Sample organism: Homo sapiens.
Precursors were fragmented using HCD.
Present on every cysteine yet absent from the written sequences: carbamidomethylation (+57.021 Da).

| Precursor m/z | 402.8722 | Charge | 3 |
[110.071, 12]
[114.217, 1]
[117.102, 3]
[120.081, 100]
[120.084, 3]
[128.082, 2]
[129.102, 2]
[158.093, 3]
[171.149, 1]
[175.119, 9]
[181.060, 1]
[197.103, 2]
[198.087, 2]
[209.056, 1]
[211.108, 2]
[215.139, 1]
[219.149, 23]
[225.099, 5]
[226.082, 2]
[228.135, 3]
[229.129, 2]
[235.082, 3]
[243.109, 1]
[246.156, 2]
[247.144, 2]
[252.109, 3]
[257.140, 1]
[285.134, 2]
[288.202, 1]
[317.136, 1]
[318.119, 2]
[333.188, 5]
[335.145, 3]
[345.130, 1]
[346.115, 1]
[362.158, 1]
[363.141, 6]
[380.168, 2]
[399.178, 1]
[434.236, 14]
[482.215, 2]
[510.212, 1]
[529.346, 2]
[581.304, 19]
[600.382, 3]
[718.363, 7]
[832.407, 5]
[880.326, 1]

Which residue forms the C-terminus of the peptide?
The residue is arginine (R).

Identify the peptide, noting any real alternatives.
FVQNHFTSAR
Reliability: confident

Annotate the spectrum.
immonium H: 110.07
immonium F: 120.08
y1-NH3: 158.09
y1: 175.12
a2: 219.15
internal VQ: 228.14
internal QN: 243.11
y2: 246.16
b2: 247.14
internal NH: 252.11
internal HF-CO: 257.14
internal HF: 285.13
y3: 333.19
internal QNH: 380.17
internal NHF: 399.18
y4: 434.24
y5: 581.30
y6: 718.36
y7: 832.41

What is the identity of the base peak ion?
The signal at m/z 120.081 is annotated immonium F: the immonium ion of phenylalanine.